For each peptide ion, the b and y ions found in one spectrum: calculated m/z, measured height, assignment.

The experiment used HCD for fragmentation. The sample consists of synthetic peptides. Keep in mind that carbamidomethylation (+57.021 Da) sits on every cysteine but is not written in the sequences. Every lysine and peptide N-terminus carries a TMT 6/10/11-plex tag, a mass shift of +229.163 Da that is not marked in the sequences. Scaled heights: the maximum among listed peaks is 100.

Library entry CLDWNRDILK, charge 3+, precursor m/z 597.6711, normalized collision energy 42
376.276 (71) "y1"
390.201 (48) "b1"
437.290 (4) "y5²⁺"
489.360 (53) "y2"
494.311 (4) "y6²⁺"
503.285 (18) "b2"
537.771 (5) "b6²⁺"
587.351 (57) "y7²⁺"
595.285 (23) "b7²⁺"
602.444 (22) "y3"
618.312 (100) "b3"
644.864 (3) "y8²⁺"
651.827 (4) "b8²⁺"
701.406 (4) "y9²⁺"
708.369 (2) "b9²⁺"
804.391 (8) "b4"
918.434 (5) "b5"

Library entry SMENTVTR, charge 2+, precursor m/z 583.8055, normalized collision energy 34
175.119 (100) "y1"
276.167 (10) "y2"
317.202 (22) "b1"
375.235 (6) "y3"
448.243 (10) "b2"
476.283 (9) "y4"
577.285 (41) "b3"
590.326 (33) "y5"
691.328 (32) "b4"
719.368 (8) "y6"
792.376 (56) "b5"
850.409 (17) "y7"
891.444 (45) "b6"
992.492 (35) "b7"

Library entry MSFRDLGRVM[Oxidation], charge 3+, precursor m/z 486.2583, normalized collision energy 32
166.053 (55) "y1"
265.122 (13) "y2"
361.211 (24) "b1"
376.210 (34) "b4²⁺"
433.723 (87) "b5²⁺"
448.243 (100) "b2"
478.244 (61) "y4"
490.265 (24) "b6²⁺"
518.776 (58) "b7²⁺"
591.328 (58) "y5"
595.311 (71) "b3"
596.827 (13) "b8²⁺"
646.361 (26) "b9²⁺"
706.355 (53) "y6"

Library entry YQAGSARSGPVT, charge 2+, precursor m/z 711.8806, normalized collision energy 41
120.066 (4) "y1"
316.187 (20) "y3"
393.234 (100) "b1"
482.264 (30) "b7²⁺"
521.292 (94) "b2"
554.291 (20) "b9²⁺"
592.329 (46) "b3"
602.817 (19) "b10²⁺"
649.351 (54) "b4"
652.351 (19) "b11²⁺"
687.378 (13) "y7"
736.383 (81) "b5"
774.410 (11) "y8"
807.420 (53) "b6"
831.432 (39) "y9"
902.469 (76) "y10"
1030.528 (79) "y11"
1204.627 (39) "b10"

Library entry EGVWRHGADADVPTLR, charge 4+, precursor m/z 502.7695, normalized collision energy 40
175.119 (40) "y1"
243.655 (25) "y4²⁺"
288.203 (10) "y2"
332.186 (8) "b6³⁺"
359.213 (7) "b1"
374.872 (2) "b8³⁺"
389.251 (33) "y3"
413.214 (24) "b9³⁺"
416.234 (8) "b2"
429.245 (10) "b5²⁺"
436.893 (3) "b10³⁺"
475.235 (3) "b11³⁺"
486.303 (100) "y4"
497.775 (6) "b6²⁺"
515.303 (9) "b3"
526.285 (7) "b7²⁺"
561.804 (13) "b8²⁺"
585.372 (7) "y5"
619.317 (79) "b9²⁺"
654.344 (1) "y12²⁺"
654.836 (11) "b10²⁺"
700.399 (4) "y6"
701.382 (5) "b4"
712.349 (87) "b11²⁺"
771.436 (1) "y7"
857.483 (3) "b5"